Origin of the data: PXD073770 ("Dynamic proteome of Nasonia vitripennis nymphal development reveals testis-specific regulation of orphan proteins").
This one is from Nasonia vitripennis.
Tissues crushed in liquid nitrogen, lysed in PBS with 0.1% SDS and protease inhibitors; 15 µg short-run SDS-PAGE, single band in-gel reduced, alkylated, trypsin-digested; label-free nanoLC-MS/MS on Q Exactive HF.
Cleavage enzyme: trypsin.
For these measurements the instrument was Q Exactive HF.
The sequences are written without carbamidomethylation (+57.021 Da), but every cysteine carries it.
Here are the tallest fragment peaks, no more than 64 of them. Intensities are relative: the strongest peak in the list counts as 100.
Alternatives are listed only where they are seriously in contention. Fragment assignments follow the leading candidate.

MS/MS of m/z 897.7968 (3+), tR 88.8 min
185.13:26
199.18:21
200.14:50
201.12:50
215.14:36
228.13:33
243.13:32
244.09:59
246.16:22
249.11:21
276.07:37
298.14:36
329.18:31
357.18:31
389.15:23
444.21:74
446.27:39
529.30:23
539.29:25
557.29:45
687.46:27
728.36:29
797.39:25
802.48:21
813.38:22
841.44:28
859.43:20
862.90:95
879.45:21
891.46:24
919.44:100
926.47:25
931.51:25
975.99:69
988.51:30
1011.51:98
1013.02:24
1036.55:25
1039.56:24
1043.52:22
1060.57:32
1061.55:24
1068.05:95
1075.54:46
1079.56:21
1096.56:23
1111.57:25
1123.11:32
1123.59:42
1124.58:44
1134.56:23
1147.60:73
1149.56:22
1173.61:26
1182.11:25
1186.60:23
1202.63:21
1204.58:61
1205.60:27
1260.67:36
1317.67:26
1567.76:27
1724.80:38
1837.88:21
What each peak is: internal-IA 185.13, b2 201.12, internal-LT 215.14, internal-EL 243.13, internal-QD 244.09, y2 246.16, b3 329.18, internal-LQD 357.18, b4 444.21, y4 446.27, a5 529.30, b5-H2O 539.29, b5 557.29, y6 687.46, y7 802.48, y15++ 862.90, y16++ 919.44, y8 931.51, y17++ 975.99, y18++ 1011.51, y9-NH3 1043.52, y9 1060.57, y19++ 1068.05, y20++ 1124.58, y10 1147.60, y21++ 1182.11, y11 1260.67, y15 1724.80, y16 1837.88
Suggested sequence: SLQDIIAILGM(+31.99)DELSEEDKLTVAR
Confidence: more likely than not
Measured neutral mass: 2690.369 Da